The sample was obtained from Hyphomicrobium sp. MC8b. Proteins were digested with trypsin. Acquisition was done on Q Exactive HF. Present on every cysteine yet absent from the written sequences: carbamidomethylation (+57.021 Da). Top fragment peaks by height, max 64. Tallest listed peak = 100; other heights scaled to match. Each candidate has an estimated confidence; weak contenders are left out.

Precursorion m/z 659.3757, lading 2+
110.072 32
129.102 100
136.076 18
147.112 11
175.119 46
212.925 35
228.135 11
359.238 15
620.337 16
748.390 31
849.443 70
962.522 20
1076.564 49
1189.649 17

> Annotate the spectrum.
y1 175.119
internal LN 228.135
y6 620.337
y7 748.390
y8 849.443
y9 962.522
y10 1076.564
y11 1189.649

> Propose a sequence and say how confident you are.
KLNITQSTVSAR (confident, 99%)

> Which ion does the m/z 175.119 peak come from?
m/z 175.119 is y1: the last residue (R), charge 1+.

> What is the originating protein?
DNA-binding transcriptional regulator, LysR family (SAMN04488557_1055, A0A1I7N1U2, Hyphomicrobium facile), residues 24 to 35; number of other genes with the same peptide: 1.

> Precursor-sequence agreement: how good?
m/z calculated: 659.3779. Resulting error: -3.3 ppm.